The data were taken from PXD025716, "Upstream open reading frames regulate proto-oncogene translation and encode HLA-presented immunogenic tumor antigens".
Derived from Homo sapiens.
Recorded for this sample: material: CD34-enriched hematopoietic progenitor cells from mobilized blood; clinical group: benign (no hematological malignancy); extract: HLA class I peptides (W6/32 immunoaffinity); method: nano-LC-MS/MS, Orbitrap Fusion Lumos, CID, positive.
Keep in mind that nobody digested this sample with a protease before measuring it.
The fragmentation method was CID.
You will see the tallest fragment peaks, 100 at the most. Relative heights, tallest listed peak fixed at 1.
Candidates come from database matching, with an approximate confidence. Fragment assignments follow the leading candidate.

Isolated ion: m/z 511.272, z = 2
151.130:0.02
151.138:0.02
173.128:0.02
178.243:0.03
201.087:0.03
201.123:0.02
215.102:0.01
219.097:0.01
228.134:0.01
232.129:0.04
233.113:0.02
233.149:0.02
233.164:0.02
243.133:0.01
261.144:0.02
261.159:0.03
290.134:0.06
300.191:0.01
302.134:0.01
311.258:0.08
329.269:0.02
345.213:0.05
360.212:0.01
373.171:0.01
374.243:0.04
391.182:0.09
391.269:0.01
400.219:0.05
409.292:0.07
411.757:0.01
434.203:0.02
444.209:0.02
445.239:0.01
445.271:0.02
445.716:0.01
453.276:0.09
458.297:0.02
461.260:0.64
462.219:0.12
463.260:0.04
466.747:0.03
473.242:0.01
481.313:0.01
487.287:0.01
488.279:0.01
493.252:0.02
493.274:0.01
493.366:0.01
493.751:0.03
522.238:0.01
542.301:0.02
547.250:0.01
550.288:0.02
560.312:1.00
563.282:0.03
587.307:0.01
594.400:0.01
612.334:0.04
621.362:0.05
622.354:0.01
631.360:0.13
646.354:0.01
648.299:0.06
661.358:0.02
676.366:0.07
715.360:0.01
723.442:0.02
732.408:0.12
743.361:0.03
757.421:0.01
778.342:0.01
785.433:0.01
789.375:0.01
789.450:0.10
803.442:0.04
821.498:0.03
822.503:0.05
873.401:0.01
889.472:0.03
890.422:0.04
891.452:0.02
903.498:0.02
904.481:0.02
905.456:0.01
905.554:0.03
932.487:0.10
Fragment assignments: y2 at 219.097 | y3 at 290.134 | y4 at 391.182 | y5 at 462.219 | y6 at 648.299 | b2 at 261.159 | b3 at 374.243 | b5 at 631.360 | b6 at 732.408 | b7 at 803.442 | b8 at 932.487 | y2-H2O at 201.087 | y4-H2O at 373.171 | y5-H2O at 444.209 | b7-H2O at 785.433 | a2 at 233.164 | int(TAE) at 302.134
Best match: FLLWATAEA
Chance of being right: 0.99
PTMs: none
Calculated monoisotopic mass: 1020.5280 Da
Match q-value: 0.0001
Source protein: Platelet glycoprotein IX (GP9, P14770)
Species: Homo sapiens
Residues whose order the peaks leave open: F1-L2
Looks chimeric with: SLVEIILHV (2+, m/z 511.82): b2 at 201.123 | b3 at 300.191 | y4 at 481.313 | y5 at 594.400 | y6 at 723.442 | y7 at 822.503